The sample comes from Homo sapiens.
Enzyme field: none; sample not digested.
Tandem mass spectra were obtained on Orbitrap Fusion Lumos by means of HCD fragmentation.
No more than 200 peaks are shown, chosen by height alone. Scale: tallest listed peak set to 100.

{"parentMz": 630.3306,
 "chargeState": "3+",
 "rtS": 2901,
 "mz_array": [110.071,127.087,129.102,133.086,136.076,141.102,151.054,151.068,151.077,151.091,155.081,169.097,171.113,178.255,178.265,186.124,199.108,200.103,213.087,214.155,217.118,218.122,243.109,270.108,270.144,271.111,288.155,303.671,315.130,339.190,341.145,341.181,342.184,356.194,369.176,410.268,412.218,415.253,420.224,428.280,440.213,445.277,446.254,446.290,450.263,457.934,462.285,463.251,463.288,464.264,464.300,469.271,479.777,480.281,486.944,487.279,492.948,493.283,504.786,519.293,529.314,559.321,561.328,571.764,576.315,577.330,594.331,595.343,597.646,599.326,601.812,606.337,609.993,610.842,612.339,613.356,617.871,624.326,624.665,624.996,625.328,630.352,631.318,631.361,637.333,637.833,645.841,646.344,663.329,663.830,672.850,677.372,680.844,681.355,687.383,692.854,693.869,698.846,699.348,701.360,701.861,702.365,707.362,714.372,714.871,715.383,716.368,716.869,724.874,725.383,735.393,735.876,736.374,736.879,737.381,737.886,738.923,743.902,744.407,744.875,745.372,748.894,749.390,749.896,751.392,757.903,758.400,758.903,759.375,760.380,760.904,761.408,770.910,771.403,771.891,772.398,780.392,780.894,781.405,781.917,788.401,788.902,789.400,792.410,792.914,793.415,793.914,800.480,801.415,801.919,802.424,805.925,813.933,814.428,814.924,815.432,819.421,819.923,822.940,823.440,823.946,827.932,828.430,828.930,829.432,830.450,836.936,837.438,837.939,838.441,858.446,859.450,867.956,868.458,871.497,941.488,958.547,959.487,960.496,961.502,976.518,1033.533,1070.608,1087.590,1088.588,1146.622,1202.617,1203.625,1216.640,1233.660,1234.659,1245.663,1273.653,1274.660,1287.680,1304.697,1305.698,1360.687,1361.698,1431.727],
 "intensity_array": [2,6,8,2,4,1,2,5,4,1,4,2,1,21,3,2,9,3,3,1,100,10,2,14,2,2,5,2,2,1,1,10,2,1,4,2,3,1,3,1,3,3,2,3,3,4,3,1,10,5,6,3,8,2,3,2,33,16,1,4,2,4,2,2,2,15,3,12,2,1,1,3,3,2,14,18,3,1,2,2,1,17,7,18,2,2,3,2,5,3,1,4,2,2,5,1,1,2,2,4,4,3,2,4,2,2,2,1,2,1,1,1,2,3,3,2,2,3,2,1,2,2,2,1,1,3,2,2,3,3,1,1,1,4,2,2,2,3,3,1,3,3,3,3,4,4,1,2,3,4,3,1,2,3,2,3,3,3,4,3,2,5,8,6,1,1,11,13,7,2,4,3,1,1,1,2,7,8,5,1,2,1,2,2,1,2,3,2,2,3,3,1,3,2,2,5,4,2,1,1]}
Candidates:
1. GPDVAYRVTKDAQLSAPT 99%
Modifications: none
Chemical formula: C82H133N23O28
Organism: Homo sapiens
Neutral mass: 1887.970 Da
Ions assigned:
217.118: y2
288.155: y3
760.904: y14++
867.956: y16++
155.081: b2
270.108: b3
369.176: b4
440.213: b5
759.375: b7
858.446: b8
959.487: b9
1087.590: b10
1202.617: b11
601.812: b11++
1273.653: b12
637.333: b12++
701.360: b13++
757.903: b14++
801.415: b15++
836.936: b16++
199.108: y2-H2O
270.144: y3-H2O
801.919: y15-NH3++
941.488: b9-H2O
748.894: b14-H2O++
792.410: b15-H2O++
827.932: b16-H2O++
127.087: a2
341.181: a4
412.218: a5
830.450: a8
1245.663: a12
624.326: precursor-H2O+++
315.130: int. DAQ
136.076: immonium Y
218.122: y2 13C
271.111: b3 13C
342.184: a4 13C
624.665: precursor-H2O+++ 13C
624.996: precursor-H2O+++ 13C2
625.328: precursor-H2O+++ 13C3
637.833: b12++ 13C
701.861: b13++ 13C
702.365: b13++ 13C2
749.390: b14-H2O++ 13C
749.896: b14-H2O++ 13C2
758.400: b14++ 13C
758.903: b14++ 13C2
760.380: b7 13C
761.408: y14++ 13C
792.914: b15-H2O++ 13C
793.415: b15-H2O++ 13C2
793.914: b15-H2O++ 13C3
802.424: y15-NH3++ 13C
828.430: b16-H2O++ 13C
828.930: b16-H2O++ 13C2
829.432: b16-H2O++ 13C3
837.438: b16++ 13C
837.939: b16++ 13C2
838.441: b16++ 13C3
859.450: b8 13C
868.458: y16++ 13C
960.496: b9 13C
961.502: b9 13C2
1088.588: b10 13C
1203.625: b11 13C
1274.660: b12 13C